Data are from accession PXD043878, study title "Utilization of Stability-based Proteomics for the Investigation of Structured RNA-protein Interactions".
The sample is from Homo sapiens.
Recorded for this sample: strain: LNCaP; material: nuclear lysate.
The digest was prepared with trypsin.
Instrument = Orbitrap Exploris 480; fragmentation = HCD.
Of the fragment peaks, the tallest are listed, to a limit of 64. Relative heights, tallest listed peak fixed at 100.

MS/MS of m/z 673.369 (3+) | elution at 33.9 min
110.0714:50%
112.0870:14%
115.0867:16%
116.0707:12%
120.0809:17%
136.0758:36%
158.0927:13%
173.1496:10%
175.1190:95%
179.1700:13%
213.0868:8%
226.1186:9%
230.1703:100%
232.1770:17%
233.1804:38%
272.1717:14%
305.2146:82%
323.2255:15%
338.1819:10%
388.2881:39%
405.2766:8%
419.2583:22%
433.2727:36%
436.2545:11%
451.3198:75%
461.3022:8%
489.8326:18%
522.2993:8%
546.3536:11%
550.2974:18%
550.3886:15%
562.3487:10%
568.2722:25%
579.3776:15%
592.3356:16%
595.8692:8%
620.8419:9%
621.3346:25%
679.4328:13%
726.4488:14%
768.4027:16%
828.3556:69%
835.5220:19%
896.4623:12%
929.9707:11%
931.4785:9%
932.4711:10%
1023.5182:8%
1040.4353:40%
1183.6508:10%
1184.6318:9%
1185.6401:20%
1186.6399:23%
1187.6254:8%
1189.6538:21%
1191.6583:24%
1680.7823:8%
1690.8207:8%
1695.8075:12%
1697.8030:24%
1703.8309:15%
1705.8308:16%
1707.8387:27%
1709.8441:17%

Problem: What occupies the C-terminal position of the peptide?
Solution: Arginine [R].

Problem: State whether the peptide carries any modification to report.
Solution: Yes, it bears a TMTpro tag on the N-terminus and a TMTpro tag on K3.

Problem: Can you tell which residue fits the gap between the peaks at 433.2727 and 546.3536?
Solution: The distance between the peaks is 113.0809, which fits the residue mass of leucine or isoleucine (L/I), 113.0841.

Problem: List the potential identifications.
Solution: [TMTpro]-QIK[TMTpro]PDMETYER
Conf.: 99%

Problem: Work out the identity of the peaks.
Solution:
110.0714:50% [?]
112.0870:14% [immonium R-17]
115.0867:16% [?]
116.0707:12% [?]
120.0809:17% [?]
136.0758:36% [immonium Y]
158.0927:13% [y1-17]
173.1496:10% [?]
175.1190:95% [y1]
179.1700:13% [?]
213.0868:8% [?]
226.1186:9% [?]
230.1703:100% [?]
232.1770:17% [?]
233.1804:38% [?]
272.1717:14% [?]
305.2146:82% [cleaved tag]
323.2255:15% [?]
338.1819:10% [?]
388.2881:39% [?]
405.2766:8% [a1]
419.2583:22% [?]
433.2727:36% [b1]
436.2545:11% [?]
451.3198:75% [?]
461.3022:8% [?]
489.8326:18% [b3^2]
522.2993:8% [?]
546.3536:11% [b2]
550.2974:18% [?]
550.3886:15% [?]
562.3487:10% [?]
568.2722:25% [y4]
579.3776:15% [?]
592.3356:16% [?]
595.8692:8% [b5^2]
620.8419:9% [?]
621.3346:25% [?]
679.4328:13% [?]
726.4488:14% [?]
768.4027:16% [?]
828.3556:69% [y6]
835.5220:19% [?]
896.4623:12% [?]
929.9707:11% [?]
931.4785:9% [?]
932.4711:10% [?]
1023.5182:8% [?]
1040.4353:40% [y8]
1183.6508:10% [?]
1184.6318:9% [?]
1185.6401:20% [?]
1186.6399:23% [?]
1187.6254:8% [?]
1189.6538:21% [?]
1191.6583:24% [?]
1680.7823:8% [?]
1690.8207:8% [?]
1695.8075:12% [?]
1697.8030:24% [?]
1703.8309:15% [?]
1705.8308:16% [?]
1707.8387:27% [?]
1709.8441:17% [?]

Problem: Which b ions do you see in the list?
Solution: b1, b2, b3 and b5.

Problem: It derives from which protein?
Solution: Pre-mRNA-splicing factor SYF2 (SYF2, O95926), residues 141 to 151.